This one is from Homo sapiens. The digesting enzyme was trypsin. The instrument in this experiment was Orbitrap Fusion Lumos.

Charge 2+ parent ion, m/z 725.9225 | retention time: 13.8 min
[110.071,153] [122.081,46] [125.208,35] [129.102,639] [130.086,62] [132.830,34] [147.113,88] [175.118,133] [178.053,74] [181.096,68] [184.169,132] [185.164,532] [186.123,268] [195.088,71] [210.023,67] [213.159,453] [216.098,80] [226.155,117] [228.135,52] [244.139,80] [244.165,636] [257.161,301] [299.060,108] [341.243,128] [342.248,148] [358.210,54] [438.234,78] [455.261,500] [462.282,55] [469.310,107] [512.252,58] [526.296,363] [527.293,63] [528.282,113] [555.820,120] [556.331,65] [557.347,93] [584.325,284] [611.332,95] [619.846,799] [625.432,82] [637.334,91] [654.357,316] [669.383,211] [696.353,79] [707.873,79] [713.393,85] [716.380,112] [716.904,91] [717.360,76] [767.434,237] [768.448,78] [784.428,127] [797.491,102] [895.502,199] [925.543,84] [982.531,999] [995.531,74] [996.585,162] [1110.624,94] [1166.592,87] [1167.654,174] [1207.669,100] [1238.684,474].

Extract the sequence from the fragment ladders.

In neutral form, the 2+ precursor at m/z 725.9225 has a mass of 1449.830 Da.

y ions: C-terminus first, starting mass water plus a proton (19.018):
y1 147.113: +128.095 = K
y2 244.165: +97.052 = P
y3 358.210: +114.045 = N
y4 455.261: +97.051 = P
y5 526.296: +71.035 = A
y6 654.357: +128.061 = Q
y7 767.434: +113.077 = L/I
y8 895.502: +128.068 = Q
y9 982.531: +87.029 = S
y10 1110.624: +128.093 = K
y11 1167.654: +57.030 = G
y12 1238.684: +71.030 = A
Going from the last y ion to the whole peptide (MH+): 212.15 = a gap consistent with L/I + V

From the N-terminus, the b series, with one proton (1.007) as its origin:
b2 213.159: +212.152 = a gap consistent with L/I + V
b? 469.310: +256.151 = a gap consistent with K + Q
b? 797.491: +328.181 = an unassigned stretch
b? 925.543: +128.052 = Q
b? 996.585: +71.042 = A
b? 1207.669: +211.084 = a gap consistent with N + P
Subtracting water and the last b ion from MH+: 225.16 = a gap consistent with K + P

Putting the steps together: [212.152 Da]AGKSQLQAPNPK. This is not a full sequence. Mass does not tell L from I, so L stands for either.

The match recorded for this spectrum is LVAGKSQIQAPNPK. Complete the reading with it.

212.152 = LV (calculated 212.152)
Total: 1449.830 Da calculated, 1449.830 Da from the precursor.

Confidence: firm, 99%
Interpreted peaks:
- y(1), 147.113
- y(2), 244.165
- y(3), 358.210
- y(4), 455.261
- y(5), 526.296
- y(6), 654.357
- y(7), 767.434
- y(8), 895.502
- y(9), 982.531
- y(10), 1110.624
- y(10)(2+), 555.820
- y(11), 1167.654
- y(11)(2+), 584.325
- y(12), 1238.684
- y(12)(2+), 619.846
- y(13)(2+), 669.383
- b(2), 213.159
- b(5), 469.310
- b(8), 797.491
- b(9), 925.543
- b(10), 996.585
- b(12), 1207.669
- y(1)-18, 129.102
- y(1)-17, 130.086
- y(2)-18, 226.155
- y(4)-17, 438.234
- y(6)-17, 637.334
- y(12)-17(2+), 611.332
- a(2), 185.164
- prec-18(2+), 716.904
- internal GK, 186.123
- internal SQ, 216.098
- internal VAG, 228.135
- internal AGK, 257.161